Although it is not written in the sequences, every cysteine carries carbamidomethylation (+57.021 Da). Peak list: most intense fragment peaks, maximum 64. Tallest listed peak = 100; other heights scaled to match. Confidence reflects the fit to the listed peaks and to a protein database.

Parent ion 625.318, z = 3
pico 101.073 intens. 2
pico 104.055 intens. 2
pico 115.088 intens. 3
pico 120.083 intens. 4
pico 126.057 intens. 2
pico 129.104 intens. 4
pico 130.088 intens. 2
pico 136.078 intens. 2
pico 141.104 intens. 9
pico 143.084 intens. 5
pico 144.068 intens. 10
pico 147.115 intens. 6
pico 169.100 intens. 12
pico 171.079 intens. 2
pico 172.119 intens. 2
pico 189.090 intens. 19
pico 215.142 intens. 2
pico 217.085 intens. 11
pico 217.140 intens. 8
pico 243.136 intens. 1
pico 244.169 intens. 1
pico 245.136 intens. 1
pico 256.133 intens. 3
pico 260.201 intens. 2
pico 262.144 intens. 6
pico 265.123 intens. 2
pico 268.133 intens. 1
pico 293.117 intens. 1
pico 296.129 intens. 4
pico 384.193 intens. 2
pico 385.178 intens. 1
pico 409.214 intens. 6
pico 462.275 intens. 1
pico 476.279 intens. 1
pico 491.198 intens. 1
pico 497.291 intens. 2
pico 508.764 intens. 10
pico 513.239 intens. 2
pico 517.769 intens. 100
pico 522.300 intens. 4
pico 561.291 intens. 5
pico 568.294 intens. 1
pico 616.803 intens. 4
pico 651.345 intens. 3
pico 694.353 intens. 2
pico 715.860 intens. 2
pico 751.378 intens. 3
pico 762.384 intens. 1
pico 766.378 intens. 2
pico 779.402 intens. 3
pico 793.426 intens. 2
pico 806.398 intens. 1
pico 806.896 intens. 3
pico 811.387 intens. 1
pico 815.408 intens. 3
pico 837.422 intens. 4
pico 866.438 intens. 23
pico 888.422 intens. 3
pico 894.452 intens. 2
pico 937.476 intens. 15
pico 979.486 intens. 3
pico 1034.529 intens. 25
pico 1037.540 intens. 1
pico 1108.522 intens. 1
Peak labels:
m/z 462.275: y4
m/z 837.422: y7 +PYD
m/z 715.860: y13^2
m/z 751.378: y14^2 +A
m/z 815.408: y15^2 +Q
m/z 245.136: b2 +MI
m/z 806.896: b15^2
m/z 561.291: y10-H2O^2
m/z 806.398: y15-H2O^2
m/z 217.140: a2
m/z 171.079: internal TS-H2O
m/z 189.090: internal TS
m/z 101.073: imm Q
m/z 104.055: imm M
m/z 120.083: imm F
m/z 136.078: imm Y
Proposed sequence: MIQASFGSSKPYDVTSR (90%)
Modifications: none
Chemical formula: C81H128N22O27S
Cleavages seen: 6 of 16
Neutral mass: 1872.932 Da
Stretches of unproven order: M1-I2, S5-K10, P11-D13, V14-T15, S16-R17
Likely also present: DTPASQELFDK [z=2] - y1 147.115, b2 217.085, y2 262.144, b4 385.178, y3 409.214, y4 522.300, y5 651.345, y6 779.402, y7 866.438, y8 937.476, y9 1034.529

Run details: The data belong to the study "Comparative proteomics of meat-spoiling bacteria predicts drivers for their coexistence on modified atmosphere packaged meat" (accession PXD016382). Sample details: material: bacterial cells; medium: meat simulation medium; time: exponential growth phase. The peptides come from proteins digested with trypsin. The instrument was Q Exactive HF-X, and the fragmentation method was HCD.